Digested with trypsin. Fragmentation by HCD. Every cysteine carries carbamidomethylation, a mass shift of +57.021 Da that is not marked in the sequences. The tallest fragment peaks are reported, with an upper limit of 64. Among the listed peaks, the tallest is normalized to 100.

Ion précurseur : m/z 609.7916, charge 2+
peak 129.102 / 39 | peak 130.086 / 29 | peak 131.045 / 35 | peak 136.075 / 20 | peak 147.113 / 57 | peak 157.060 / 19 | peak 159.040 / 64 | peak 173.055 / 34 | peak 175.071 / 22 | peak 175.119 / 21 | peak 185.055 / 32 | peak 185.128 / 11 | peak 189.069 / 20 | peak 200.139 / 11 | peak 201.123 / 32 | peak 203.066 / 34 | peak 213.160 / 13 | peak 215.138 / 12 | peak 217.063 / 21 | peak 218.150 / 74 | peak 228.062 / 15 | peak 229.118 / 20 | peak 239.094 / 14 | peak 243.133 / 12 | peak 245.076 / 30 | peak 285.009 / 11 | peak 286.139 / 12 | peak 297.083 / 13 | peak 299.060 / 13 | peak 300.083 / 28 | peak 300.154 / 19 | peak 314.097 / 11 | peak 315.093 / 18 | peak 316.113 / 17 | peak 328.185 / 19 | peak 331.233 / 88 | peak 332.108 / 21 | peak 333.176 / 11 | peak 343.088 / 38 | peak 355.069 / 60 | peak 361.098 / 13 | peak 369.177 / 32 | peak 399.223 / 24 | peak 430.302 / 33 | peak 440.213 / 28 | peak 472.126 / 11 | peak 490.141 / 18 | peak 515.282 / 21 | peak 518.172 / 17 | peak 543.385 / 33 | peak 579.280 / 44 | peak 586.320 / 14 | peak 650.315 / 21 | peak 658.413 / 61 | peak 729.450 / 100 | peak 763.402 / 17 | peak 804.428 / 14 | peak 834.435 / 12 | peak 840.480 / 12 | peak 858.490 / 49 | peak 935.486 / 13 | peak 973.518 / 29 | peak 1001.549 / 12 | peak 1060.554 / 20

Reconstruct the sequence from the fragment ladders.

Precursor m/z 609.7916 at 2+ works out to 1217.569 Da neutral mass.

Take water plus a proton (19.018) as the start and read the y series from the C-terminus:
y1 147.113: +128.095 = K
y2 218.150: +71.037 = A
y3 331.233: +113.083 = L/I
y4 430.302: +99.069 = V
y5 543.385: +113.083 = L/I
y6 658.413: +115.028 = D
y7 729.450: +71.037 = A
y8 858.490: +129.040 = E
y9 973.518: +115.028 = D
y10 1060.554: +87.036 = S
Taking the last y ion from MH+ leaves 158.02 = D with the terminal +43.01

Start at 1.007 (a proton) and follow the b series from the N-terminus:
b1 159.040: +158.033 = D with the terminal +43.01
b3 361.098: +202.058 = a gap that could be A + M, or D + S
b4 490.141: +129.043 = E

The matched sequence, [Carbamyl]-DSDEADLVLAK, has a theoretical mass of 1217.578 Da. The ladders do not distinguish L from I.

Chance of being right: 0.99
Explained peaks: y1-H2O+ = 129.10, y1-NH3+ = 130.09, a1+ = 131.05, y1+ = 147.11, b1+ = 159.04, int. SD-CO = 175.07, int. SD-H2O = 185.06, int. LA = 185.13, y2-H2O+ = 200.14, y2-NH3+ = 201.12, int. SD = 203.07, int. LV = 213.16, y2+ = 218.15, b2-H2O+ = 228.06, int. DL = 229.12, int. DE = 245.08, int. ADL = 300.15, int. SDE-H2O = 314.10, int. DEA = 316.11, int. DLV = 328.19, y3+ = 331.23, int. SDE = 332.11, b3-H2O+ = 343.09, b3+ = 361.10, int. ADLV = 399.22, y4+ = 430.30, b4-H2O+ = 472.13, b4+ = 490.14, y5+ = 543.39, y6+ = 658.41, y7+ = 729.45, y8-H2O+ = 840.48, y8+ = 858.49, y9+ = 973.52, y10+ = 1060.55